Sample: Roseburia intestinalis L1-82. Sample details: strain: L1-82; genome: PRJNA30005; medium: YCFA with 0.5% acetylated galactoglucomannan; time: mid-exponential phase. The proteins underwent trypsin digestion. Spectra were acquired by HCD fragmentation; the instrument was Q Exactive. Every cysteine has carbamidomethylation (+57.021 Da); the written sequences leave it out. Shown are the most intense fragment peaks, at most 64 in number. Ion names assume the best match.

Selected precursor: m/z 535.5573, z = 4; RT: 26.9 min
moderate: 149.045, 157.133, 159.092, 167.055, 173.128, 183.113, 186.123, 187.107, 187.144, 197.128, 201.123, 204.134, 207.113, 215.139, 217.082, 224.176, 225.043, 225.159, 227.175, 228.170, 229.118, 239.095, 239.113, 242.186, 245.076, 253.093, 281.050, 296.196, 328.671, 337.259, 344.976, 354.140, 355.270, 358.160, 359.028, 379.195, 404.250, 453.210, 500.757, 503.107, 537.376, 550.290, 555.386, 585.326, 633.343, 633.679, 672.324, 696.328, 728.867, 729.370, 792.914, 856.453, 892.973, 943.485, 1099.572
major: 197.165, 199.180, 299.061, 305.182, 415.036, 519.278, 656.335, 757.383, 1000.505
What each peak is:
* 204.13 = y_2+
* 305.18 = y_3+
* 404.25 = y_4+
* 519.28 = y_5+
* 656.34 = y_6+
* 328.67 = y_6++
* 757.38 = y_7+
* 379.20 = y_7++
* 856.45 = y_8+
* 943.49 = y_9+
* 1000.51 = y_10+
* 500.76 = y_10++
* 1099.57 = y_11+
* 550.29 = y_11++
* 672.32 = y_13++
* 728.87 = y_14++
* 792.91 = y_15++
* 892.97 = y_17++
* 633.34 = y_18+++
* 242.19 = b_2+
* 355.27 = b_3+
* 555.39 = b_5+
* 186.12 = y_2-H2O+
* 187.11 = y_2-NH3+
* 224.18 = b_2-H2O+
* 225.16 = b_2-NH3+
* 337.26 = b_3-H2O+
* 537.38 = b_5-H2O+
* 173.13 = int(TV-CO)
* 183.11 = int(TV-H2O)
* 187.14 = int(IT-CO)
* 197.13 = int(IT-H2O)
* 199.18 = int(LI-CO)
* 201.12 = int(TV)
* 215.14 = int(IT)
* 217.08 = int(DE-CO)
* 227.18 = int(LI)
* 228.17 = int(VK)
* 229.12 = int(LD)
* 239.11 = int(TH)
* 245.08 = int(DE)
* 253.09 = int(HD)
* 354.14 = int(THD)
* 358.16 = int(LDE)
* 453.21 = int(VTHD)
* 633.68 = y_18+++ M+1
* 729.37 = y_14++ M+1
Peptide call: KLITVKLDEVGSVTHDVTGK
Match confidence: 99%
Modified residues: none | Molecular formula: C94H163N25O31 | Calculated monoisotopic mass: 2138.1947 Da | Precursor error: +2.5 ppm | Bond coverage: 15 of 19 | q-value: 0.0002 | Observed mass: 2138.200 Da